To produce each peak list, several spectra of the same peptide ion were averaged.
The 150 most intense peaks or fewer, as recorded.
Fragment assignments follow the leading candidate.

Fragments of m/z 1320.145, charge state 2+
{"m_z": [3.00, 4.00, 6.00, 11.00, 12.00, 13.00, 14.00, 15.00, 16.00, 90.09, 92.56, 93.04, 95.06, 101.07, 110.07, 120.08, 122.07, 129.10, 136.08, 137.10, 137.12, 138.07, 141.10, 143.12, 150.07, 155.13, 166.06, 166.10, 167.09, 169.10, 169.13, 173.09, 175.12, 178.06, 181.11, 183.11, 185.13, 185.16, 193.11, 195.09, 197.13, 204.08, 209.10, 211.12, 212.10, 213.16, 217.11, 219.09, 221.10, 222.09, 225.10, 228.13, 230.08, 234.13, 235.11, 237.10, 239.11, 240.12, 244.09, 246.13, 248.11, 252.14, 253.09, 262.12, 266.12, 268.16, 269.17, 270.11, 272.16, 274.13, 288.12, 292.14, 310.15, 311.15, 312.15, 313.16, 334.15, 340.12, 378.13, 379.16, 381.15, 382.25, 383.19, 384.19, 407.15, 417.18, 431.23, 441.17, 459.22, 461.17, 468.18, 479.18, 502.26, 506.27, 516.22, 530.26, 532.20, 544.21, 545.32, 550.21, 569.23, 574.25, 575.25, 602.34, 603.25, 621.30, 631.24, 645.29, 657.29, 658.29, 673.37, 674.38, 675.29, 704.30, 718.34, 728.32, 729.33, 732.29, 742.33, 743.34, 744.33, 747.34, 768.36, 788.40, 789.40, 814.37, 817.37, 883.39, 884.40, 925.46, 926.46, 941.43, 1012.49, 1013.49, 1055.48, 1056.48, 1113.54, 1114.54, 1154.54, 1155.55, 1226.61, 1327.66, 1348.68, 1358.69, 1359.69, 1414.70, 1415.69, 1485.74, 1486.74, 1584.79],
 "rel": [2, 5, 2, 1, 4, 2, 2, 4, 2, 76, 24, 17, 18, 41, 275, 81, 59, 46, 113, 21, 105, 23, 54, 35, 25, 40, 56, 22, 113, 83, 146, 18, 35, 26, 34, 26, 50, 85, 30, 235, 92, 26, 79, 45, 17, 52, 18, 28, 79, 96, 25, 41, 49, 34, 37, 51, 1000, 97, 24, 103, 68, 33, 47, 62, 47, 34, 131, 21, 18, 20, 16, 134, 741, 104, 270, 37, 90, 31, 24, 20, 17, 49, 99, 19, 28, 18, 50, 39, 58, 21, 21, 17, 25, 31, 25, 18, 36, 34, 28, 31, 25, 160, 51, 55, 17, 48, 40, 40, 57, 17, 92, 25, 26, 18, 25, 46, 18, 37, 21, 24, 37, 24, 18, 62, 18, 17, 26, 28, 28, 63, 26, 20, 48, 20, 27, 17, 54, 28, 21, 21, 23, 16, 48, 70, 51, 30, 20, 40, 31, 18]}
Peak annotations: 155.13 (y_1 +K[+8.0142]) | 269.17 (y_2 +N) | 382.25 (y_3 +I) | 545.32 (y_4 +Y) | 602.34 (y_5 +G) | 673.37 (y_6 +A) | 788.40 (y_7 +D) | 925.46 (y_8 +H) | 1012.49 (y_9 +S) | 1113.54 (y_10 +T) | 1327.66 (y_12 +TI) | 1414.70 (y_13 +S) | 1485.74 (y_14 +A) | 1584.79 (y_15 +V) | 239.11 (b_2 +TH) | 310.15 (b_3 +A) | 506.27 (b_5 +PV) | 621.30 (b_6 +D) | 768.36 (b_7 +F) | 883.39 (b_8 +D) | 1055.48 (b_10 +TA) | 1154.54 (b_11 +V) | 137.12 (y_1-H2O) | 252.14 (y_2-NH3) | 221.10 (b_2-H2O) | 292.14 (b_3-H2O) | 211.12 (a_2) | 141.10 (int AP-CO) | 169.10 (int AP) | 169.13 (int PV-CO) | 173.09 (int TA) | 181.11 (int HA-CO) | 197.13 (int PV) | 209.10 (int HA) | 225.10 (int SH) | 228.13 (int IN) | 244.09 (int DAG) | 253.09 (int HD) | 268.16 (int APV) | 270.11 (int DTA-H2O) | 272.16 (int TAV) | 288.12 (int DTA) | 312.15 (int PVD) | 340.12 (int SHD) | 378.13 (int DFD) | 381.15 (int HDAG) | 383.19 (int APVD) | 407.15 (int DAGY) | 441.17 (int TSHD) | 459.22 (int PVDF) | 479.18 (int DFDT) | 574.25 (int PVDFD) | 675.29 (int PVDFDT) | 110.07 (imm(H)) | 120.08 (imm(F)) | 136.08 (imm(Y)) | 240.12 (b_2 13C) | 311.15 (b_3 13C) | 313.16 (int PVD 13C) | 384.19 (int APVD 13C) | 575.25 (int PVDFD 13C) | 674.38 (y_6 13C) | 789.40 (y_7 13C) | 884.40 (b_8 13C) | 926.46 (y_8 13C) | 1013.49 (y_9 13C) | 1056.48 (b_10 13C) | 1114.54 (y_10 13C) | 1155.55 (b_11 13C) | 1415.69 (y_13 13C) | 1486.74 (y_14 13C)
Suggested sequence: THAPVDFDTAVASTITSHDAGYINK[+8.0142], 99%
Bond coverage: 20 of 24
Source protein: Formate acetyltransferase 1 (pflB, P09373)
Protein positions: 68-92

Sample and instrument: The sample originates from Escherichia coli. Fragmentation mode: HCD.